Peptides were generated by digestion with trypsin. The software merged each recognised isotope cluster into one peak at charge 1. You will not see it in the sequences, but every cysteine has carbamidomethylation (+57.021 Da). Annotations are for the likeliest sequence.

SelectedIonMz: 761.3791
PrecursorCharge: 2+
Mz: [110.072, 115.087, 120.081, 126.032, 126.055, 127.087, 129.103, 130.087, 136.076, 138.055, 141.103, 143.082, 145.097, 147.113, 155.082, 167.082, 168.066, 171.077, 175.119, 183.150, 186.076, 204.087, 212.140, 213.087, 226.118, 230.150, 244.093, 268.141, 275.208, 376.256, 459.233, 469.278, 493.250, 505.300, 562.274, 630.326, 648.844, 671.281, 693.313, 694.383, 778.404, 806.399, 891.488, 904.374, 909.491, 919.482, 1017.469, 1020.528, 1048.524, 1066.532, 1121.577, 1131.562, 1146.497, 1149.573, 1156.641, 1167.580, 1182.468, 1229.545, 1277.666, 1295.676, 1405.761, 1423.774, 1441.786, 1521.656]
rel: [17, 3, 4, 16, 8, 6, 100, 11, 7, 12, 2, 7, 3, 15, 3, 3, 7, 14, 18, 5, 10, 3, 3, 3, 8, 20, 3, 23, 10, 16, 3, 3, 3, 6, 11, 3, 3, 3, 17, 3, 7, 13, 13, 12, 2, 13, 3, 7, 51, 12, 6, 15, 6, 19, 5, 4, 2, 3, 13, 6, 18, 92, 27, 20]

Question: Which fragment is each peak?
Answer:
- 147.113: y1 +K
- 275.208: y2 +K
- 376.256: y3 +T
- 505.300: y4 +E
- 268.141: b2 +[-17.0265]-QR
- 493.250: b4 +PQ
- 904.374: b7 +S[+79.9663]MI
- 1017.469: b8 +I
- 1146.497: b9 +E
- 129.103: y1-18
- 130.087: y1-17
- 1156.641: y10-98
- 562.274: b5-98
- 693.313: b6-98
- 806.399: b7-98
- 919.482: b8-98
- 1048.524: b9-98
- 1149.573: b10-98
- 1229.545: b10-18
- 1277.666: b11-98

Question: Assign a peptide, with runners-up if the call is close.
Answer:
- [-17.0265]-QRPQS[+79.9663]MIIETKK	0.99

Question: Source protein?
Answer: Epidermal growth factor receptor kinase substrate 8 (A0A913XRS8), residues 894 to 905.

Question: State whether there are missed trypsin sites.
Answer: Number missed: 1, directly after K11.

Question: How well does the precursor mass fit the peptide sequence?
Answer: Expected m/z 761.3784; deviation +0.9 ppm.

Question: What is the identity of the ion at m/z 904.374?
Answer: m/z 904.374: b7, the first 7 residues (QRPQSMI), charge 1+.